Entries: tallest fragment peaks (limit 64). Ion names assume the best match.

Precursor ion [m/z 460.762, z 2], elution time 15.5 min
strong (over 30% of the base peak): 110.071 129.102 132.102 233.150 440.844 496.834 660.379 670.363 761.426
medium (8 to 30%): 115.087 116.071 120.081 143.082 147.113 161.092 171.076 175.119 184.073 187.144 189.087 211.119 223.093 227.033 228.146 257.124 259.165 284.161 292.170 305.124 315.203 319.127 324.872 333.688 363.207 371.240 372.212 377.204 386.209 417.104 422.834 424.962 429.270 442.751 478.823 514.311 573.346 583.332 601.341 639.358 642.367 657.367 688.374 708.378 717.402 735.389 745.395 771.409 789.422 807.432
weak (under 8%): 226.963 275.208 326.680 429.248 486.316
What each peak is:
761.426	a8
660.379	a7
670.363	b7-H2O
132.102	y1
233.150	y2
583.332	b6-H2O
688.374	b7
771.409	b8-H2O
573.346	a6
601.341	b6
211.119	b2-NH3
789.422	b8
386.209	b8-H2O++
514.311	b5
228.146	b2
292.170	b6-H2O++
486.316	a5
Interpretation: ARKTGSSTL
Conf.: 98%
Mods: none | Elemental formula: C37H69N13O14 | Intensity explained: 40% | Cleavages seen: 5 of 8 | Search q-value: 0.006 | From protein: Equilibrative nucleobase transporter 1 (SLC43A3, Q8NBI5) | Residues: 350-358 | Measured neutral mass: 919.509 Da | Order not shown by the fragments: A1-R2, K3-G5

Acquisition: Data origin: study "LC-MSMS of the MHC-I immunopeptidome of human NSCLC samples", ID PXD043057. The sample was prepared from Homo sapiens. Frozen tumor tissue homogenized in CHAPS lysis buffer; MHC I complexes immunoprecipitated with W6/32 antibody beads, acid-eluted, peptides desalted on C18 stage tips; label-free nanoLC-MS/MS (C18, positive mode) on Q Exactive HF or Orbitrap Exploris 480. Recorded for this sample: material: lung tumor tissue; clinical group: non-small cell lung carcinoma; extract: MHC class I immunoprecipitation (W6/32), eluted peptides. No protease was added before measurement.